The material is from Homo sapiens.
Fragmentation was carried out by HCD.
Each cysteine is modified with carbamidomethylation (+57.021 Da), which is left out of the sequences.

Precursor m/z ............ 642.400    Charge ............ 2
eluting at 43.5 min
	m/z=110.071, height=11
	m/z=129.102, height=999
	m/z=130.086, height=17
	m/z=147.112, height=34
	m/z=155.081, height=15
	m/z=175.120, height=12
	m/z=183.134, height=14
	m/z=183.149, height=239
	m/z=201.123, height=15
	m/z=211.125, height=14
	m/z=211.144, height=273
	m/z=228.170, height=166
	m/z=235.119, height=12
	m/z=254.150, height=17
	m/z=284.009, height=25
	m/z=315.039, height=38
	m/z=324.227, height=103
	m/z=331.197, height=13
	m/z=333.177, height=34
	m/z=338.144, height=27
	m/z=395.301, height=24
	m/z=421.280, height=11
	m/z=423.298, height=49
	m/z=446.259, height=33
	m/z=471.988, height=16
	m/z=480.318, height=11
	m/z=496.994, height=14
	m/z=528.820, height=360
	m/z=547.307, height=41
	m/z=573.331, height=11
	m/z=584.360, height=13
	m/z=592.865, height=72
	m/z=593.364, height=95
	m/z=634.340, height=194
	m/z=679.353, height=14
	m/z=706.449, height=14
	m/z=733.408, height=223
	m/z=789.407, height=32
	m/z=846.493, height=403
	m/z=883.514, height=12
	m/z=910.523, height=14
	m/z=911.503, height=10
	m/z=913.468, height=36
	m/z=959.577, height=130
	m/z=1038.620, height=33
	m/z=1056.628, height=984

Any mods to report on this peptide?
The answer is no.

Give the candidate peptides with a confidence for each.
{"VKPLLVSTLGEK": 0.99}

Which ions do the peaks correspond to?
129.102 [y1-H2O]; 130.086 [y1-NH3]; 147.112 [y1]; 211.144 [b2-NH3]; 228.170 [b2]; 324.227 [PLL internal]; 333.177 [y3]; 421.280 [b4-NH3]; 423.298 [PLLV internal]; 446.259 [y4]; 528.820 [y10^2]; 547.307 [y5]; 592.865 [y11^2]; 593.364 [y11^2 isotope]; 634.340 [y6]; 733.408 [y7]; 846.493 [y8]; 959.577 [y9]; 1038.620 [y10-H2O]; 1056.628 [y10]